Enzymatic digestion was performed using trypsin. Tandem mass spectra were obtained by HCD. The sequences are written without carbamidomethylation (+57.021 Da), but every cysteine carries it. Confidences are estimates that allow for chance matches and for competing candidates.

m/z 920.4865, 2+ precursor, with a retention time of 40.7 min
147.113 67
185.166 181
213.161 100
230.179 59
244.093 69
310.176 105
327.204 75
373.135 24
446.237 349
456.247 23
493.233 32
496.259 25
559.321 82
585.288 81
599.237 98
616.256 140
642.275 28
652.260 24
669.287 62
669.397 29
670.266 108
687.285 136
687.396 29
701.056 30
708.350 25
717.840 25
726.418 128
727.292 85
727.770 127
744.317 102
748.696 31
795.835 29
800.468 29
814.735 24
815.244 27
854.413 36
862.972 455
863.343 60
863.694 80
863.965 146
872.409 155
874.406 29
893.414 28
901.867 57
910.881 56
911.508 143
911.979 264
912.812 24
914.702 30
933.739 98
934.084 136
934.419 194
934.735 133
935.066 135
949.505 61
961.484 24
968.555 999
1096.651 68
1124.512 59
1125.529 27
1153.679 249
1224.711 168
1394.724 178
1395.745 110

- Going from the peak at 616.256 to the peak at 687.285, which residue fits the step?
  The difference is 71.029, which corresponds to alanine (A), residue mass 71.037.

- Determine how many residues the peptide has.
  18 residues.

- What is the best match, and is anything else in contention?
  1. DGSENLAGKPALQIPSSR, 99%

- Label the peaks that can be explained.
  968.555: y9+; 862.972: y17++; 446.237: y4+; 911.979: prec-NH3++; 1153.679: y11+; 1394.724: b14+; 1224.711: y12+; 872.409: b9+; 616.256: b6+; 687.285: b7+; 726.418: y14++; 670.266: b7-NH3+; 744.317: b8+; 599.237: b6-NH3+; 727.292: b8-NH3+; 559.321: y5+; 244.093: int(EN); 1096.651: y10+; 669.287: b7-H2O+; 854.413: b9-H2O+; 800.468: y7+; 669.397: y13++